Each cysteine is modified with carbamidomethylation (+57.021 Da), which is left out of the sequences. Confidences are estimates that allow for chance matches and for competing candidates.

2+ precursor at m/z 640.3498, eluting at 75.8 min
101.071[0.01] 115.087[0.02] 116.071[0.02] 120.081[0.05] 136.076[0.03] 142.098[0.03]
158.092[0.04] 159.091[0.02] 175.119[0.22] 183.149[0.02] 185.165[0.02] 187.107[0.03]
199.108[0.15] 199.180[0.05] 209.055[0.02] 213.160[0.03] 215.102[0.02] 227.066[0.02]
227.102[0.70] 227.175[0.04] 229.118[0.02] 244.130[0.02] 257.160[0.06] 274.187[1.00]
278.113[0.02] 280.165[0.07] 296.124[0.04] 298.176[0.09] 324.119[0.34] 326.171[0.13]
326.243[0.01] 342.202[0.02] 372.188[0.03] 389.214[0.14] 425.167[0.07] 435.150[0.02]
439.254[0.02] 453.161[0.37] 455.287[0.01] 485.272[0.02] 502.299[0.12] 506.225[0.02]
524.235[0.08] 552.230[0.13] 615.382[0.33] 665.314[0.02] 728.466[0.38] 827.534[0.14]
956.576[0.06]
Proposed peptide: [-17.0265]-QDPEVLLIDVR
Conf.: almost certain
Monoisotopic mass: 1278.6820 Da | Precursor mass error: +2.4 ppm | Matched intensity: 93% | Bond coverage: 9 of 10 | Neutral mass: 1278.685 Da
Fragment assignments: 175.12 y1; 274.19 y2; 389.21 y3; 502.30 y4; 615.38 y5; 728.47 y6; 827.53 y7; 956.58 y8; 227.07 b2; 324.12 b3; 453.16 b4; 552.23 b5; 665.31 b6; 158.09 y1-NH3; 257.16 y2-NH3; 372.19 y3-NH3; 485.27 y4-NH3; 209.06 b2-H2O; 435.15 b4-H2O; 296.12 a3; 425.17 a4; 524.24 a5; 185.17 internal-VL-CO; 187.11 internal-DV-CO; 199.11 internal-PE-CO; 199.18 internal-LL-CO; 213.16 internal-VL; 215.10 internal-DV; 227.10 internal-PE; 227.18 internal-LL; 229.12 internal-EV; 326.17 internal-PEV; 326.24 internal-VLL; 342.20 internal-EVL; 439.25 internal-PEVL; 455.29 internal-EVLL; 101.07 immonium Q

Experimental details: The material is from Synechococcus elongatus PCC 7942 = FACHB-805. Experimental condition: strain: PCC 7942; material: isolated thylakoid membranes; genotype: wild type; medium: BG11; treatment: growth light (40 µmol photons m-2 s-1); time: 14 days. For digestion, trypsin was used. Spectra from Q Exactive.